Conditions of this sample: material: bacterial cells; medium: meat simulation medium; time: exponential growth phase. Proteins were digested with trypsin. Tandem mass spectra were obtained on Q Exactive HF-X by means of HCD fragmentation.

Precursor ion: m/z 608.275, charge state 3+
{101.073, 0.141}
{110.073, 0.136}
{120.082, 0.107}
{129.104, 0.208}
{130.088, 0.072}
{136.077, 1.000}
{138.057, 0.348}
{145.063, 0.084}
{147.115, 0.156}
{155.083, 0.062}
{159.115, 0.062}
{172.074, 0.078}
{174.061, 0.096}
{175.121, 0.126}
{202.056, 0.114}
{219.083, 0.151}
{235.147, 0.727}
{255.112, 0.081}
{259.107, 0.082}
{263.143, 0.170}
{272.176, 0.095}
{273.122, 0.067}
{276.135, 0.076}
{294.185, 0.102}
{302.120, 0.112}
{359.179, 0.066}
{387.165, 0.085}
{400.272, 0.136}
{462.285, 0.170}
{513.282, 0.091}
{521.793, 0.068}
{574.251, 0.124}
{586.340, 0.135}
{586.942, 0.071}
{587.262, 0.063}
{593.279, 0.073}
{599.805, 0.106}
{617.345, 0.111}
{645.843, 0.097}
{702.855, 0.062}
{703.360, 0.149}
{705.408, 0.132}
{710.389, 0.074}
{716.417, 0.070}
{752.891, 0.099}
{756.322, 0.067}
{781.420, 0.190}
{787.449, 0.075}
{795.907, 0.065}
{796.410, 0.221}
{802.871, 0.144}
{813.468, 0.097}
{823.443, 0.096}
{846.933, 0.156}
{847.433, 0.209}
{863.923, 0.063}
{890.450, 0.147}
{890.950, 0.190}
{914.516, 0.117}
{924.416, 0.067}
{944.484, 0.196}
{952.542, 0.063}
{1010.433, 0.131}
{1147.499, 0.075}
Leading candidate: AM[Oxidation]MNIVHGSDSAMSAER
Reliability: 0.90
Runners-up: none in contention
Chemical formula: C71H119N23O27S3
Matched intensity: 12%
Cleavages seen: 5 of 16
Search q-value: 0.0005
Measured neutral mass: 1821.803 Da
Residues the ladder does not order: A1-M2, M3-V6, G8-A12, M13-E16
Labelled peaks: 219.08: b2, 802.87: y15^2, 110.07: immonium H, 1010.43: y10, 175.12: y1, 574.25: y11^2, 1147.50: y11, 593.28: y5, 586.94: parent-CH4SO^3, 155.08: b2-CH4SO